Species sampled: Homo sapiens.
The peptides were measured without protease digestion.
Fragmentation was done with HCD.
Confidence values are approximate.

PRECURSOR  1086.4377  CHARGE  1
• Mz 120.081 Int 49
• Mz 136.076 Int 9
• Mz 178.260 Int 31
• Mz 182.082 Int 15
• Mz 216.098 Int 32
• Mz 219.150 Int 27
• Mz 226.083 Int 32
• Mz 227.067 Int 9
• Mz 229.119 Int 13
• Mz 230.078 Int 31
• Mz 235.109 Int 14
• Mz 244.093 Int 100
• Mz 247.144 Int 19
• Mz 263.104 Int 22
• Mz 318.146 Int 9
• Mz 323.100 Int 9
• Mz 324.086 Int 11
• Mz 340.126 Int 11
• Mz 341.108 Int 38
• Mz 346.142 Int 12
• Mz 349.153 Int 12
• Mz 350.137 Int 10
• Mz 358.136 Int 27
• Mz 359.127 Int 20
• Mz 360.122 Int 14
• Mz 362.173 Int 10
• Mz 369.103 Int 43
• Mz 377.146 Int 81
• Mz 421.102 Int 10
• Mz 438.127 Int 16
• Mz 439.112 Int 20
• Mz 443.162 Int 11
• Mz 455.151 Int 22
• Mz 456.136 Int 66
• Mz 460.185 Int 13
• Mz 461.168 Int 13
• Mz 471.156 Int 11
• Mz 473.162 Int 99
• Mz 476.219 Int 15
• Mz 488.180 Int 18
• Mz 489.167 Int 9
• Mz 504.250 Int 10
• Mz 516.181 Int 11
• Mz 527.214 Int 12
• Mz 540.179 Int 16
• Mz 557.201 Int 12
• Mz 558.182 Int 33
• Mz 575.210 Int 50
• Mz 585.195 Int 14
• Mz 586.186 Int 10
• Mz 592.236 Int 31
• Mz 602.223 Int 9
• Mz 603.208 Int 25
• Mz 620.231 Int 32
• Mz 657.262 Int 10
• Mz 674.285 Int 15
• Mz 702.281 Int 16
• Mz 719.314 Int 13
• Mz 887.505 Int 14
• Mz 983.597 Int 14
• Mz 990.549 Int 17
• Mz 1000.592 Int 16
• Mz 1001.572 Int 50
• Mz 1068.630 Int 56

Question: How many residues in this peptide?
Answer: Its length is 9 residues.

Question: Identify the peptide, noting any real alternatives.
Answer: NENDFVEGY, firm

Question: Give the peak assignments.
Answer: 120.081 (imm F); 136.076 (imm Y); 182.082 (y1); 216.098 (a2); 244.093 (b2); 350.137 (y3-H2O); 358.136 (b3); 362.173 (internal-DFV); 377.146 (internal-NDF); 455.151 (b4-H2O); 456.136 (b4-NH3); 473.162 (b4); 592.236 (a5); 602.223 (b5-H2O); 603.208 (b5-NH3); 620.231 (b5)

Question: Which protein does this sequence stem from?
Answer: Chondroitin sulfate N-acetylgalactosaminyltransferase 2 (CSGALNACT2, Q8N6G5), residues 214 to 222.